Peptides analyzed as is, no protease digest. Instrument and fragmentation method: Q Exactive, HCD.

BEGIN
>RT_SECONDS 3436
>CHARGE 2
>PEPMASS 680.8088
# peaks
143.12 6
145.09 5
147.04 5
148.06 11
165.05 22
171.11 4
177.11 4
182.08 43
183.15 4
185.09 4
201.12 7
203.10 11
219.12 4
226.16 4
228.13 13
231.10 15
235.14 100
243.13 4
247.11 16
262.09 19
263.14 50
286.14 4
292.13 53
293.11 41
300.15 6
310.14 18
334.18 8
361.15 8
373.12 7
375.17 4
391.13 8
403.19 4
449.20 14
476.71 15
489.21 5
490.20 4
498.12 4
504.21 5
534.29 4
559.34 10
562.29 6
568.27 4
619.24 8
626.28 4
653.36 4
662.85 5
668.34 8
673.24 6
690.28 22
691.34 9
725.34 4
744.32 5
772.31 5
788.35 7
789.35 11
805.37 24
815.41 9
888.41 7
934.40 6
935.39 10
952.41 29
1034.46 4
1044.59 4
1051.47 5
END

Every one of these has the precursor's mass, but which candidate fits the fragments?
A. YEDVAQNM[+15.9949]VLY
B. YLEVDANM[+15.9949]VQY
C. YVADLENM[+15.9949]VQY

YVADLENM[+15.9949]VQY, listed as C.

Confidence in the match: 99%
Peak identities: 182.08 -> y1+, 310.14 -> y2+, 263.14 -> b2+, 334.18 -> b3+, 449.20 -> b4+, 562.29 -> b5+, 805.37 -> b7+, 952.41 -> b8+, 1051.47 -> b9+, 292.13 -> y2-H2O+, 293.11 -> y2-NH3+, 788.35 -> b7-NH3+, 888.41 -> b8-CH4SO+, 934.40 -> b8-H2O+, 935.39 -> b8-NH3+, 235.14 -> a2+, 534.29 -> a5+, 143.12 -> int VA-CO, 171.11 -> int VA, 228.13 -> int VQ, 243.13 -> int LE, 262.09 -> int NM[+15.9949], 286.14 -> int VAD, 300.15 -> int ADL, 361.15 -> int NM[+15.9949]V, 373.12 -> int ENM[+15.9949]-H2O, 375.17 -> int M[+15.9949]VQ, 391.13 -> int ENM[+15.9949], 489.21 -> int NM[+15.9949]VQ, 490.20 -> int ENM[+15.9949]V, 504.21 -> int LENM[+15.9949]